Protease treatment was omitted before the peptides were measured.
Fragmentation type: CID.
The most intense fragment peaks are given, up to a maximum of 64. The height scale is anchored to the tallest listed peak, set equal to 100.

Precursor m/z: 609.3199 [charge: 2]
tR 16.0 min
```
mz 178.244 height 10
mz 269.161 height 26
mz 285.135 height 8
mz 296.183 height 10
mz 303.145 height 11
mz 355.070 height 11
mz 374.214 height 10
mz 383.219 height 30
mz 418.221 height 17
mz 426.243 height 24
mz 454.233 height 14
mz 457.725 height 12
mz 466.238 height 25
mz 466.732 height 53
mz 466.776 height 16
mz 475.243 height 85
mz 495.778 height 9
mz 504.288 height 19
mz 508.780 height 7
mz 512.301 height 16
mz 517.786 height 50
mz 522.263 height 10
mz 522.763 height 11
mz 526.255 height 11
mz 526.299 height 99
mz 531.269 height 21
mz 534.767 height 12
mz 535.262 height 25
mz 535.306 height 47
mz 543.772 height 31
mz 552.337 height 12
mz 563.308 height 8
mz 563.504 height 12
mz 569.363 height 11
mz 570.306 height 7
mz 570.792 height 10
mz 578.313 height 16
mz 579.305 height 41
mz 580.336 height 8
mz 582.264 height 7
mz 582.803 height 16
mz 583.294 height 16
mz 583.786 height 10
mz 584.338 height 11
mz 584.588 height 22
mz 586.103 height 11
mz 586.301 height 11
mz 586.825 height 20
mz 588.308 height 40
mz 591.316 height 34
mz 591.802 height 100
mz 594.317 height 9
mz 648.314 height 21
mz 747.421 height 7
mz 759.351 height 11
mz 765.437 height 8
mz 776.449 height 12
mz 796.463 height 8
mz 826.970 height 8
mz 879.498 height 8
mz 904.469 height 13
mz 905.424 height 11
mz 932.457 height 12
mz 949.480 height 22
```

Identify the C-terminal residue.
Leucine or isoleucine, symbol L/I.

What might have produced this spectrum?
RRFMRSDHL
Probability correct: 99%

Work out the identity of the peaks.
269.16  y2
905.42  y7
531.27  y8++
591.32  b4
747.42  b5
374.21  b5++
949.48  b7
475.24  b7++
543.77  b8++
522.26  y8-H2O++
296.18  b2-NH3
932.46  b7-NH3
466.24  b7-H2O++
466.73  b7-NH3++
534.77  b8-H2O++
535.26  b8-NH3++
522.76  y8-H2O++ 13C

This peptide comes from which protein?
Krueppel-like factor 11 (KLF11, O14901), residues 461 to 469 (not unique: other genes encoding it, 1).